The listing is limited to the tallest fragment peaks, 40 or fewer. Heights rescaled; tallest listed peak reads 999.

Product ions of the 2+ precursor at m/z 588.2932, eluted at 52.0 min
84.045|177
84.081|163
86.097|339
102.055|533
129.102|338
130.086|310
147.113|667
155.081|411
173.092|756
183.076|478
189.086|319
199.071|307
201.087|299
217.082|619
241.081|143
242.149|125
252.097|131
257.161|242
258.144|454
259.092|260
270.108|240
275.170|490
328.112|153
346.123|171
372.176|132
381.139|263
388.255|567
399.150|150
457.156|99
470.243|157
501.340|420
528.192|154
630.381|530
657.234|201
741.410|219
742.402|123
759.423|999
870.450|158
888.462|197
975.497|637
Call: EASEEELLQK
Probability correct: 0.99
Formula: C49H82N12O21 | Matched intensity: 92% | Bonds covered: 8 of 9 | Source protein: Imidazolonepropionase (hutI, A0ABN3ZFY3) | Position in protein: 121-130 | Measured neutral mass: 1174.572 Da | Order not fixed by the main ion series: E1-A2
Annotated peaks:
84.045: E-H2O immonium
84.081: K-NH3 immonium
86.097: L/I immonium
102.055: a1
129.102: y1-H2O
130.086: y1-NH3
147.113: y1
173.092: a2
183.076: b2-H2O
189.086: int SE-CO
199.071: int SE-H2O
201.087: b2
217.082: int SE
241.081: int EE-H2O
242.149: int LQ
257.161: y2-H2O
258.144: y2-NH3
259.092: int EE
270.108: b3-H2O
275.170: y2
328.112: int SEE-H2O
346.123: int SEE
372.176: int EEL
388.255: y3
399.150: b4-H2O
501.340: y4
528.192: b5-H2O
630.381: y5
657.234: b6-H2O
741.410: y6-H2O
742.402: y6-NH3
759.423: y6
870.450: y7-H2O
888.462: y7
975.497: y8

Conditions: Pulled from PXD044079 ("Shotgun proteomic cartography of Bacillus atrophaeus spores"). The material is from Bacillus atrophaeus ATCC 9372. Digestion: trypsin. Which instrument? Q Exactive HF.